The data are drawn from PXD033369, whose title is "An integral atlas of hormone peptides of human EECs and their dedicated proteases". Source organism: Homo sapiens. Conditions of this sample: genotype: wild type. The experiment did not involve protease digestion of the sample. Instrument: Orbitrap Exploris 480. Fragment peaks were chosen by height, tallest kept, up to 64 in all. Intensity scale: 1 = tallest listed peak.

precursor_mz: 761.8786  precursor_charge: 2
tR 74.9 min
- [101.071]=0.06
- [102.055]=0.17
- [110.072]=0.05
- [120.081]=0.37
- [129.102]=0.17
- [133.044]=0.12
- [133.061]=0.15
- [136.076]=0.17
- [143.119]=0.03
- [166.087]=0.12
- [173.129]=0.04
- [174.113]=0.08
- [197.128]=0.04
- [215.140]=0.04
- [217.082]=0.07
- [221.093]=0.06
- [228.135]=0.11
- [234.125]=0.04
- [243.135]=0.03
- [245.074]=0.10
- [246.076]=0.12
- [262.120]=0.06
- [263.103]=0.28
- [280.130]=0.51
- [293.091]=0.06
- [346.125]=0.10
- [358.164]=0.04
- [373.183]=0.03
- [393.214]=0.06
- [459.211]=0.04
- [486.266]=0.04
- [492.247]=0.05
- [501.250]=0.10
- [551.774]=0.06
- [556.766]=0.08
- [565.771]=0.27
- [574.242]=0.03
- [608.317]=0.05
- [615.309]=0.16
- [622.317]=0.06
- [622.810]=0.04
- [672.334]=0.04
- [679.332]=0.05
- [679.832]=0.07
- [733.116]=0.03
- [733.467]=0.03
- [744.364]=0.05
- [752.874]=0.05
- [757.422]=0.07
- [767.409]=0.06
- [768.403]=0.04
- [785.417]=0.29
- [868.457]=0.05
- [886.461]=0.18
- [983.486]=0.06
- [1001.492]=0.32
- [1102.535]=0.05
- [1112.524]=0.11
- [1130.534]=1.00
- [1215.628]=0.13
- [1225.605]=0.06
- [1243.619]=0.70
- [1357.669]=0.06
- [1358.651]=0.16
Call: ESRLEGLTDEINF
Confidence: 99%
Modifications: none | Theoretical neutral mass: 1521.7311 Da | Mass error: +7.6 ppm | Backbone bonds with an ion: 11 of 12 | From protein: Keratin, type II cytoskeletal 8 (KRT8, P05787) | Protein positions: 211-223 | Taxon: Homo sapiens | Observed mass: 1521.743 Da | Residues whose order the peaks leave open: E1-S2
Annotated peaks:
- [101.071]=0.06 "unknown"
- [102.055]=0.17 "a1"
- [110.072]=0.05 "unknown"
- [120.081]=0.37 "immonium F"
- [129.102]=0.17 "unknown"
- [133.044]=0.12 "unknown"
- [133.061]=0.15 "unknown"
- [136.076]=0.17 "unknown"
- [143.119]=0.03 "unknown"
- [166.087]=0.12 "y1"
- [173.129]=0.04 "unknown"
- [174.113]=0.08 "unknown"
- [197.128]=0.04 "int LT-H2O"
- [215.140]=0.04 "int LT"
- [217.082]=0.07 "b2"
- [221.093]=0.06 "unknown"
- [228.135]=0.11 "int IN"
- [234.125]=0.04 "unknown"
- [243.135]=0.03 "int LE"
- [245.074]=0.10 "unknown"
- [246.076]=0.12 "unknown"
- [262.120]=0.06 "y2-H2O"
- [263.103]=0.28 "y2-NH3"
- [280.130]=0.51 "y2"
- [293.091]=0.06 "unknown"
- [346.125]=0.10 "int TDE"
- [358.164]=0.04 "int DEI"
- [373.183]=0.03 "b3"
- [393.214]=0.06 "y3"
- [459.211]=0.04 "int LTDE"
- [486.266]=0.04 "b4"
- [492.247]=0.05 "b9-H2O 2+"
- [501.250]=0.10 "b9 2+"
- [551.774]=0.06 "unknown"
- [556.766]=0.08 "b10-H2O 2+"
- [565.771]=0.27 "b10 2+"
- [574.242]=0.03 "unknown"
- [608.317]=0.05 "unknown"
- [615.309]=0.16 "b5"
- [622.317]=0.06 "b11 2+"
- [622.810]=0.04 "unknown"
- [672.334]=0.04 "b6"
- [679.332]=0.05 "b12 2+"
- [679.832]=0.07 "b12 2+ isotope"
- [733.116]=0.03 "unknown"
- [733.467]=0.03 "unknown"
- [744.364]=0.05 "unknown"
- [752.874]=0.05 "precursor-H2O 2+"
- [757.422]=0.07 "a7"
- [767.409]=0.06 "b7-H2O"
- [768.403]=0.04 "unknown"
- [785.417]=0.29 "b7"
- [868.457]=0.05 "b8-H2O"
- [886.461]=0.18 "b8"
- [983.486]=0.06 "b9-H2O"
- [1001.492]=0.32 "b9"
- [1102.535]=0.05 "a10"
- [1112.524]=0.11 "b10-H2O"
- [1130.534]=1.00 "b10"
- [1215.628]=0.13 "a11"
- [1225.605]=0.06 "b11-H2O"
- [1243.619]=0.70 "b11"
- [1357.669]=0.06 "b12"
- [1358.651]=0.16 "unknown"